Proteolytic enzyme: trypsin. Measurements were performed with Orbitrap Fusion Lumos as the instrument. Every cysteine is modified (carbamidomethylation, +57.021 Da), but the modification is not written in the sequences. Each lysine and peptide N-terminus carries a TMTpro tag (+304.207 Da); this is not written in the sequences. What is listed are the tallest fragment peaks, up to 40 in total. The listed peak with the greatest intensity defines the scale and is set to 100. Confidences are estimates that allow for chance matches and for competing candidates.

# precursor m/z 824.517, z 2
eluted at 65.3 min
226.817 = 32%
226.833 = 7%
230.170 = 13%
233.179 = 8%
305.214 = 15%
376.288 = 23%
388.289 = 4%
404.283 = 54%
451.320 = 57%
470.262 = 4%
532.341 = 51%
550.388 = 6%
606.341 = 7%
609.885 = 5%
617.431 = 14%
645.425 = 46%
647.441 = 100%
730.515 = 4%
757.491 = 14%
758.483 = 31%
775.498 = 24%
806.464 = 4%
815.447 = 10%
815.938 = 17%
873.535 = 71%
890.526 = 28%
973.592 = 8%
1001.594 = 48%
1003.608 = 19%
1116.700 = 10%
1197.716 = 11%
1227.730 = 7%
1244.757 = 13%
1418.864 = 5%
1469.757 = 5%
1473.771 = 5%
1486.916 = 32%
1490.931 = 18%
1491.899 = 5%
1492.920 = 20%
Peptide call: VQIIDQPVK
Conf.: firm, 99%
Modifications: only the fixed ones | Explained intensity: 72% | Bonds covered: 8 of 8 | Neutral mass: 1647.019 Da | Order not fixed by the main ion series: none
Fragment matches: y1 at 451.320; y2 at 550.388; y3 at 647.441; y4 at 775.498; y5 at 890.526; y6 at 1003.608; y7 at 1116.700; y8 at 1244.757; b1 at 404.283; b2 at 532.341; b3 at 645.425; b5 at 873.535; b6 at 1001.594; b8 at 1197.716; y4-H2O at 757.491; y8-NH3 at 1227.730; a1 at 376.288; a3 at 617.431; internal QIID at 470.262; intact tag at 305.214